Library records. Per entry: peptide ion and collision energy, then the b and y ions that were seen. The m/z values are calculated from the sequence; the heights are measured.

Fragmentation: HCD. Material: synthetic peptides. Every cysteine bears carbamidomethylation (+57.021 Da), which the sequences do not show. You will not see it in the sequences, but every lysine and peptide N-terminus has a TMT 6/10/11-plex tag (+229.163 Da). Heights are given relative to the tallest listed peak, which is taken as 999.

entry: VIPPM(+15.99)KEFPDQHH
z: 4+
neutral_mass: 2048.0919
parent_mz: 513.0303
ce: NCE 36
mz_values: [156.077,293.136,317.141,329.239,421.194,442.323,536.221,539.375,570.864,633.274,633.825,635.386,708.920,755.869,780.342]
intensity_values: [200,50,80,230,40,999,40,30,90,230,30,140,20,10,20]
annotation: ["y1","y2","y5(2+)","b1","y3","b2","y4","b3","b6(2+)","y5","y8(2+)","b7(2+)","b8(2+)","y10(2+)","y6"]

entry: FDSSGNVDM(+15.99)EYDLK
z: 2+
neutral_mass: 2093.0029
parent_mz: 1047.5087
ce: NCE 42
mz_values: [376.276,377.239,489.360,492.266,579.298,604.387,666.330,723.351,767.450,837.394,896.493,936.462,1051.489]
intensity_values: [679,300,949,999,210,150,140,160,120,390,50,100,250]
annotation: ["y1","b1","y2","b2","b3","y3","b4","b5","y4","b6","y5","b7","b8"]

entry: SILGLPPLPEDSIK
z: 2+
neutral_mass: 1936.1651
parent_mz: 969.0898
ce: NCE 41
mz_values: [317.202,376.276,430.286,489.360,543.370,576.392,600.392,612.855,691.419,713.476,810.529,820.461,917.514,1030.598,1127.651,1224.704]
intensity_values: [420,290,390,70,340,320,999,60,100,270,20,30,360,40,80,160]
annotation: ["b1","y1","b2","y2","b3","y3","b4","y9(2+)","y4","b5","b6","y5","y6","y7","y8","y9"]

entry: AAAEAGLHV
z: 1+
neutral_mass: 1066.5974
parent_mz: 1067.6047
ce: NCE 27
mz_values: [255.145,425.251,443.282,572.324,643.361,700.383,767.405,813.467,950.526]
intensity_values: [80,70,90,340,310,430,140,999,729]
annotation: ["y2","y4","b3","b4","b5","b6","y8","b7","b8"]

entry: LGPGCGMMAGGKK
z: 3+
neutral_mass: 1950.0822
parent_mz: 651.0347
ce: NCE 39
mz_values: [343.254,367.270,376.276,395.781,400.276,424.292,459.810,525.331,554.350,590.851,619.362,699.377,714.381,727.888,733.534,771.402,776.414,788.414,790.555,804.925,847.577,902.443,918.614,1033.483,1049.654,1104.520,1180.695,1237.716,1397.747]
intensity_values: [839,40,549,60,619,330,290,200,150,120,180,180,160,130,60,340,519,100,90,999,360,230,320,80,150,40,40,70,70]
annotation: ["b1","y2(2+)","y1","y3(2+)","b2","y4(2+)","y5(2+)","y6(2+)","b4","y7(2+)","y8(2+)","y9(2+)","b5","y10(2+)","y2","b6","y11(2+)","b12(2+)","y3","y12(2+)","y4","b7","y5","b8","y6","b9","y7","y8","y9"]

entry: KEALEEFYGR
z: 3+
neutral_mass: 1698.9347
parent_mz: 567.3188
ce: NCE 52
mz_values: [175.119,232.140,294.218,358.739,394.258,395.204,450.800,515.321,542.272,579.842,587.428,671.315,716.471,787.508,800.357,900.592,913.441,984.479,1029.635]
intensity_values: [819,260,170,999,779,170,280,280,220,40,90,90,120,70,30,30,20,40,20]
annotation: ["y1","y2","b1(2+)","b2(2+)","b3(2+)","y3","b4(2+)","b5(2+)","y4","b6(2+)","b1","y5","b2","b3","y6","b4","y7","y8","b5"]

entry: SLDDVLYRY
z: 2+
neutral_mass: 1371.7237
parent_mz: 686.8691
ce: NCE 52
mz_values: [182.081,317.202,338.182,430.286,501.246,545.313,614.330,660.340,713.398,759.409,828.425]
intensity_values: [10,200,130,80,20,290,20,999,50,70,20]
annotation: ["y1","b1","y2","b2","y3","b3","y4","b4","y5","b5","y6"]

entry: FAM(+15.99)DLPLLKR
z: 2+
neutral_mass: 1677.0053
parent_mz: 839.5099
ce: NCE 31
mz_values: [175.119,377.239,428.303,448.276,484.845,532.377,595.311,645.461,710.338,752.454,823.422,855.598,968.682,1083.709,1146.643,1230.744,1301.781,1503.901]
intensity_values: [370,340,40,180,559,60,30,40,480,70,160,400,999,140,30,60,100,110]
annotation: ["y1","b1","y5(2+)","b2","y6(2+)","y2","b3","y3","b4","b9(2+)","b5","y5","y6","y7","b8","y8","y9","b9"]

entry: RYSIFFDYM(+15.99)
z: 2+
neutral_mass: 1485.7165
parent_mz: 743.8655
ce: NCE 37
mz_values: [166.053,329.117,375.229,386.271,448.763,522.297,579.811,636.367,661.343,749.451,896.519,1043.588,1158.615]
intensity_values: [140,60,20,30,100,60,999,20,50,50,70,30,180]
annotation: ["y1","y2","b4(2+)","b1","b5(2+)","b6(2+)","b7(2+)","b3","b8(2+)","b4","b5","b6","b7"]

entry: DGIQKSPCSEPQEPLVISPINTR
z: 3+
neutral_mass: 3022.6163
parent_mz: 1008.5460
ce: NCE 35
mz_values: [175.119,276.167,345.197,390.210,402.219,500.813,515.303,544.329,592.856,600.346,643.361,672.871,687.378,716.387,780.908,800.462,829.435,893.464,899.531,957.985,1000.619,1006.512,1012.615,1063.054,1087.651,1109.668,1112.588,1191.138,1238.710,1340.220,1366.769,1425.260,1431.767,1463.822,1560.809,1592.864,1679.896,1785.921,1839.927,1936.980]
intensity_values: [110,40,220,40,90,130,120,170,10,190,110,130,310,130,519,310,110,230,200,310,100,60,100,40,130,999,30,20,180,30,50,20,30,519,140,40,40,30,30,80]
annotation: ["y1","y2","b1","y3","b2","b5(2+)","b3","b6(2+)","b7(2+)","y5","b4","b8(2+)","y6","b9(2+)","b10(2+)","y7","b11(2+)","b12(2+)","y8","b13(2+)","b5","b14(2+)","y9","b15(2+)","b6","y10","b16(2+)","y19(2+)","y11","y22(2+)","y12","b22(2+)","b9","y13","b10","y14","y15","b12","y16","y17"]

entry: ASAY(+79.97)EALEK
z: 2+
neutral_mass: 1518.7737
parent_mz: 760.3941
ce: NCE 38
mz_values: [301.207,376.276,388.239,459.276,505.318,618.402,689.440,702.306,818.482,831.349,902.386,1015.470,1061.512,1132.549,1144.512,1219.581]
intensity_values: [649,999,390,270,440,230,280,170,130,240,240,170,70,60,160,110]
annotation: ["b1","y1","b2","b3","y2","y3","y4","b4","y5","b5","b6","b7","y6","y7","b8","y8"]